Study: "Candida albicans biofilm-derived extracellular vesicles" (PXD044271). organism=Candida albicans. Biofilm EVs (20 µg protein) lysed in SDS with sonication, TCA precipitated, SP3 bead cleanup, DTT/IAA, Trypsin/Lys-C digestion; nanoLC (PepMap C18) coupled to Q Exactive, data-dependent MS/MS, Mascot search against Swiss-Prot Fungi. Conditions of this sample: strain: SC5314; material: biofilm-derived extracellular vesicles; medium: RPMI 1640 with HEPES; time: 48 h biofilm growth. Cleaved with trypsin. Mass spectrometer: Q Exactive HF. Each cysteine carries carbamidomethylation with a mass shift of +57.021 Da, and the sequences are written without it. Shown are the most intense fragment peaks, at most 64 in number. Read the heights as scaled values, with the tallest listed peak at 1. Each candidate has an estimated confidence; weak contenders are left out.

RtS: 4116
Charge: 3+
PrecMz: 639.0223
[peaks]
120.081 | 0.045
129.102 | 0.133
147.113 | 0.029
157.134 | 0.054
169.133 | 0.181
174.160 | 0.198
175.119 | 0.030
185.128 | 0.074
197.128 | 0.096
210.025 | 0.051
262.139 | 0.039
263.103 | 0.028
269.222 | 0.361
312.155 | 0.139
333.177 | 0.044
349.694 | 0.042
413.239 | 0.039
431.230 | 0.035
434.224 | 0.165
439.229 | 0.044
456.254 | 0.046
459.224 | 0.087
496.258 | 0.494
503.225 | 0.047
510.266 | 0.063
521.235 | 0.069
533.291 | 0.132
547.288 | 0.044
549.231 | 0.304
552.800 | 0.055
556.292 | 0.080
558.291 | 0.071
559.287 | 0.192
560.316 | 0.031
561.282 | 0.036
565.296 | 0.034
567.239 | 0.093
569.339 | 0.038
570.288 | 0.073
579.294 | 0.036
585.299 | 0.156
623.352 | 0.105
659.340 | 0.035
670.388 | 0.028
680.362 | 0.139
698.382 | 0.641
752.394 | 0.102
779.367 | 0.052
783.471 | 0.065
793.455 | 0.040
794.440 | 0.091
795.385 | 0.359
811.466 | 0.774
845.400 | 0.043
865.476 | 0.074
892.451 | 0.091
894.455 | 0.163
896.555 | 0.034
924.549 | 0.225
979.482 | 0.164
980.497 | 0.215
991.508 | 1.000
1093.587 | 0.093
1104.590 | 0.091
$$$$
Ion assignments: 120.081 is immonium F; 129.102 is y(1)-H2O; 147.113 is y(1); 169.133 is internal PV-CO; 197.128 is internal PV; 262.139 is y(2); 263.103 is internal DF; 312.155 is internal PVD; 333.177 is y(3); 349.694 is b(6)++; 434.224 is y(4); 439.229 is b(4)-NH3; 456.254 is b(4); 459.224 is internal PVDF; 496.258 is y(9)++; 533.291 is y(5); 552.800 is y(10)++; 558.291 is internal PVDFV; 585.299 is b(5); 659.340 is internal PVDFVT; 670.388 is a(6); 680.362 is y(6); 698.382 is b(6); 783.471 is a(7); 793.455 is b(7)-H2O; 794.440 is b(7)-NH3; 795.385 is y(7); 811.466 is b(7); 894.455 is y(8); 896.555 is a(8); 924.549 is b(8); 991.508 is y(9); 1104.590 is y(10)
Peptide call: KNNVELILPVDFVTADK
Assignment confidence: 0.99
Lower-ranked matches: none
Modifications: none
Elemental formula: C87H143N21O27
Monoisotopic mass: 1914.0462 Da
Precursor error: -0.6 ppm
Bonds covered: 13 of 16
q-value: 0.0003
Species: Candida albicans
Measured neutral mass: 1914.045 Da